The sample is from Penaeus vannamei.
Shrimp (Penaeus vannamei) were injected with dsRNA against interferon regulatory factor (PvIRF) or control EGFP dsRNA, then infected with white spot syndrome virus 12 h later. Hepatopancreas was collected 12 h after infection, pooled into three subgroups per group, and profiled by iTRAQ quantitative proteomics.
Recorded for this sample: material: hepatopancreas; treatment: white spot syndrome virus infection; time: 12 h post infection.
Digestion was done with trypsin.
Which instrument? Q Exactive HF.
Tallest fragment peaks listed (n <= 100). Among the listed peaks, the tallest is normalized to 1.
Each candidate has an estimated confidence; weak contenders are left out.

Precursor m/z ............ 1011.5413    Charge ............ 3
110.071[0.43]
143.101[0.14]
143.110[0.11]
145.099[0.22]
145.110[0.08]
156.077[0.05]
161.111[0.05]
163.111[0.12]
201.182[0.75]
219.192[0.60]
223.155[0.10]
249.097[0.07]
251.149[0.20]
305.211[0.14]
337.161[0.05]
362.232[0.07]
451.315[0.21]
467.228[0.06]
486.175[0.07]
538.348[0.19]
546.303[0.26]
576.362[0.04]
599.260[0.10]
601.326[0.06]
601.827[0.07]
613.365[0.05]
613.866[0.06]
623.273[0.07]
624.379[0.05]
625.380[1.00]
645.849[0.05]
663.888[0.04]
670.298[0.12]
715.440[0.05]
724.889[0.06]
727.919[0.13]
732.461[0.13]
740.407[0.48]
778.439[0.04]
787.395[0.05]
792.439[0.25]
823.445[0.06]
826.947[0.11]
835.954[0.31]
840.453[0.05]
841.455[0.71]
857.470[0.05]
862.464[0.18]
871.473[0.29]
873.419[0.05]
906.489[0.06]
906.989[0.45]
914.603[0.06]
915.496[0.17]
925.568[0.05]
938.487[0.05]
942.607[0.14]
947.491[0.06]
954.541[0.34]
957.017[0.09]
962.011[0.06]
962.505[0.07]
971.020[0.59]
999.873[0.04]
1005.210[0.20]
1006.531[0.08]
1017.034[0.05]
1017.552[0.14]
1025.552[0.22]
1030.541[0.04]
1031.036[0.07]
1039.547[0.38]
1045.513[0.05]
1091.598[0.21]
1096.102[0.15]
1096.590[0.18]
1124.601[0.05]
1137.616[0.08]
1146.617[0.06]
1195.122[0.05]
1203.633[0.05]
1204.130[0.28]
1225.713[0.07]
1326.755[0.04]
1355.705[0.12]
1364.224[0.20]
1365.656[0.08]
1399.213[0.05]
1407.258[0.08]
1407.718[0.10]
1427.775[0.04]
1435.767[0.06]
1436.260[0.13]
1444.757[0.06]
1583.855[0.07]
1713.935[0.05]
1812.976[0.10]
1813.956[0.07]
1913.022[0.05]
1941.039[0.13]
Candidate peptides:
#1 [iTRAQ8plex]-GTLRPLPGETQESAAQHLTN[Deamidated]SSK[iTRAQ8plex] at M+1 | 0.90
Modified residues: an iTRAQ 8-plex tag on the N-terminus, deamidation on N20 and an iTRAQ 8-plex tag on K23; Molecular formula: C115[13C]14H215N37[15N]2O44; Monoisotopic mass: 3030.6196 Da; Backbone bonds with an ion: 18 of 22; Taxon: Penaeus vannamei; Observed mass: 3031.602 Da (M+1 peak)
Marked peaks:
y1 451.315
y2 538.348
y3 625.380
y4 740.407
y5 841.455
y6 954.541
y7 1091.598
y7++ 546.303
y9++ 645.849
y11++ 724.889
y17++ 1045.513
b1 362.232
b3 576.362
b4 732.461
b6 942.607
b9 1225.713
b9++ 613.365
b10 1326.755
b10++ 663.888
b11++ 727.919
b12 1583.855
b12++ 792.439
b13++ 835.954
b14++ 871.473
b15 1812.976
b15++ 906.989
b16 1941.039
b16++ 971.020
b17++ 1039.547
b18++ 1096.102
b19++ 1146.617
b20++ 1204.130
y5-H2O 823.445
y8-H2O++ 601.326
y8-NH3++ 601.827
b4-NH3 715.440
b6-NH3 925.568
b13-H2O++ 826.947
b14-H2O++ 862.464
b16-H2O++ 962.011
b16-NH3++ 962.505
b17-H2O++ 1030.541
b17-NH3++ 1031.036
b19-H2O++ 1137.616
b20-H2O++ 1195.122
a6 914.603
parent-H2O+++ 1005.210
HL-CO internal 223.155
HL internal 251.149
AQH internal 337.161
HLTN[Deamidated] internal 467.228
immonium H 110.071
tag ion 305.211
b9++ isotope 613.866